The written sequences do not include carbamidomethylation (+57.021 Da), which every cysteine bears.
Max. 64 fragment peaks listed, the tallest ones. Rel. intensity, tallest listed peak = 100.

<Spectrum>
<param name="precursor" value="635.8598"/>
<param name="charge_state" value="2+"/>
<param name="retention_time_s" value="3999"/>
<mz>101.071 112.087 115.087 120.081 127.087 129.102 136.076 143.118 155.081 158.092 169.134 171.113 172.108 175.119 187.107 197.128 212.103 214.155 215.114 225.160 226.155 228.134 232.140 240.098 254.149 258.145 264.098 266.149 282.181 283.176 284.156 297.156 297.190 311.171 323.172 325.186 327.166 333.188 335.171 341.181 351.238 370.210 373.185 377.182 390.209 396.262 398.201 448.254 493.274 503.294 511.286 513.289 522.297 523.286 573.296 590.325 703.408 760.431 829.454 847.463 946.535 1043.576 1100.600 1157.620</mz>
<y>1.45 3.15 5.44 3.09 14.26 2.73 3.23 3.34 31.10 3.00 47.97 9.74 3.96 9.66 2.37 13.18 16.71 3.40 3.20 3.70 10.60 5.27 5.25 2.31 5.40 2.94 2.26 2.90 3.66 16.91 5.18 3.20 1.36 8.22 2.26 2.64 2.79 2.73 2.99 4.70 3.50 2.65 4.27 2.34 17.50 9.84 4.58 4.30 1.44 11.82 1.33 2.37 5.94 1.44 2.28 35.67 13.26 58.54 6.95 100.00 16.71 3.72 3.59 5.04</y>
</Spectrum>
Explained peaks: 112.087 is imm. R-NH3, 127.087 is int. GP-CO, 143.118 is a2, 155.081 is int. GP, 158.092 is y1-NH3, 169.134 is int. PV-CO, 171.113 is b2, 175.119 is y1, 187.107 is int. VS, 197.128 is int. PV, 212.103 is int. GGP, 215.114 is y2-NH3, 228.134 is b3, 232.140 is y2, 254.149 is int. GPV, 258.145 is int. SGL, 297.190 is a4, 311.171 is int. GGPV, 325.186 is b4, 333.188 is y3, 341.181 is int. GPVS, 373.185 is y4-NH3, 390.209 is y4, 493.274 is b6-H2O, 503.294 is y5, 511.286 is b6, 513.289 is y11-H2O 2+, 522.297 is y11 2+, 573.296 is y6-NH3, 590.325 is y6, 703.408 is y7, 760.431 is y8, 829.454 is y9-H2O, 847.463 is y9, 946.535 is y10, 1043.576 is y11, 1100.600 is y12, 1157.620 is y13
ID: LGGPVSGLSIGTGR
P(correct): 99%
Formula: C54H95N17O18
Calculated mass: 1269.7041 Da
Precursor error: +0.7 ppm
Matched intensity: 81%
Bonds covered: 13 of 13
Precursor neutral mass: 1269.705 Da

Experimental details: The sample was sourced from Homo sapiens. Cryosections lysed in urea/ammonium bicarbonate, reduced, alkylated, trypsin digested; SCX microspin fractionation with KCl step elution (0–500 mM), C18 desalting; nano-LC C18 50 cm 3 h gradient, Q Exactive top10 DDA HCD. Sample details: material: lymph node metastasis tissue; clinical group: metastatic melanoma; extract: tryptic peptides, SCX fractionated; method: nano-LC C18, Q Exactive top10 DDA; fraction: SCX fraction 40 mM KCl. Frag. method: HCD.